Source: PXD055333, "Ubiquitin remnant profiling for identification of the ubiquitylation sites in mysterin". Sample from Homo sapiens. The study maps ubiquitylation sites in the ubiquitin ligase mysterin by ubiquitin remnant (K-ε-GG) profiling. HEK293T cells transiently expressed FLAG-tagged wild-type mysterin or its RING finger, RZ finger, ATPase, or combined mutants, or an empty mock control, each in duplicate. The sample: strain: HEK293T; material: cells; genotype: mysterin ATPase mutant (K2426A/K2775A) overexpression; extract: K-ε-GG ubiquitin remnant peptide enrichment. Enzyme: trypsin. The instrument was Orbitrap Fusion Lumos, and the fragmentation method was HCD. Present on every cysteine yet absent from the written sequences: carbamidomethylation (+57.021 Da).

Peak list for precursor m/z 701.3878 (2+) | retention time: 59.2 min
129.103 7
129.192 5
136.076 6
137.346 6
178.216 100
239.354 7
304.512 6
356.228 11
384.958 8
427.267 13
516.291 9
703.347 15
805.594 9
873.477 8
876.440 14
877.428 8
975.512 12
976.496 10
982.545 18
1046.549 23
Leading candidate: K[GG]LAVNM[Oxidation]VPFPR [fairly confident, 90%]
Mods: a diglycine remnant of ubiquitin on K1 and oxidation on M6
Monoisotopic mass: 1400.7598 Da
Bond coverage: 4 of 10
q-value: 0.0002
Observed mass: 1400.761 Da
Order not shown by the fragments: K1-L2, N5-V7, P8-R11
Matched peaks:
| m/z | ion |
|---|---|
| 1046.549 | y9 |
| 982.545 | y9-CH4SO |
| 876.440 | y7 |
| 427.267 | b3 |
| 975.512 | y8 |
| 356.228 | b2 |
| 516.291 | y4 |